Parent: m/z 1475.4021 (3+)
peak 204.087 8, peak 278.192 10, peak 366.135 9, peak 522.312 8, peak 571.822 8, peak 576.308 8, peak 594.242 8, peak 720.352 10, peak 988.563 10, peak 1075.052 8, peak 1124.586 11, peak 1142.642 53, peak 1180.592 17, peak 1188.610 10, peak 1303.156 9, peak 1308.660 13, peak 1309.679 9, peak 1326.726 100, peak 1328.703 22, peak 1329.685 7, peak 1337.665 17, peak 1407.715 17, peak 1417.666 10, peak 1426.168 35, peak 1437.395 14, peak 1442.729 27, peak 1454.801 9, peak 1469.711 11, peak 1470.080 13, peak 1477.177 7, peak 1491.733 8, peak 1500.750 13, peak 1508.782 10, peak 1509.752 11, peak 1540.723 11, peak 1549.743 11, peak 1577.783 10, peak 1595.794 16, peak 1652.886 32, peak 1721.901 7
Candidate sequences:
1) R[+6.0201]FEHGSPSYIQVTSPLSQQVQTQS[+79.9663]PTQPSPGPGQALQNVR[+6.0201] | very likely
Mods: a heavy SILAC label on R1, phosphorylation on S24 and a heavy SILAC label on R40 | Chemical formula: C175[13C]12H296N57O65P | Calculated mass: 4423.1749 Da | Error: +2.2 ppm | Cleavages seen: 17 of 39 | Observed mass: 4423.184 Da | Residues whose order the peaks leave open: R1-H4, G5-S6, P7-I10, P15-Q19, T22-Q23, P25-T26, P28-S29, P30-G31, P32-L36, Q37-R40
Annotation: 522.312 = y4+; 571.822 = y11++; 576.308 = b4+; 720.352 = b6+; 988.563 = y9+; 1075.052 = b19++; 1124.586 = b20++; 1142.642 = y11+; 1180.592 = b10+; 1188.610 = b21++; 1303.156 = b23++; 1308.660 = b11+; 1309.679 = y13-NH3+; 1326.726 = y13+; 1337.665 = b24-H3PO4++; 1407.715 = b12+; 1426.168 = b25-H2O++; 1442.729 = precursor-H3PO4+++; 1454.801 = y14+; 1469.711 = precursor-NH3+++; 1477.177 = b26-NH3++; 1491.733 = b13-NH3+; 1500.750 = b27-H3PO4++; 1508.782 = b13+; 1540.723 = b27-H2O++; 1549.743 = b27++; 1577.783 = b14-H2O+; 1595.794 = b14+; 1652.886 = y16+; 1721.901 = y17-H3PO4+

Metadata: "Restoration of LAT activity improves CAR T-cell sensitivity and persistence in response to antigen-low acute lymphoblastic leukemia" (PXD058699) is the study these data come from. Organism: Homo sapiens. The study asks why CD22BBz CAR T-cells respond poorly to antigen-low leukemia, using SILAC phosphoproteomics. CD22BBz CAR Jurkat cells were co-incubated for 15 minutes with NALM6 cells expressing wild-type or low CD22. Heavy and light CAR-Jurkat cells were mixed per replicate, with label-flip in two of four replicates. The sample: strain: Jurkat (CD22BBz CAR clone) co-incubated with NALM6; material: cells; time: 15 min co-incubation; extract: phosphopeptides (TiO2 and Fe-NTA enrichment); fraction: high pH fraction 11. Peptides were generated by digestion with trypsin. The spectra come from Q Exactive HF-X, and fragmentation was by HCD.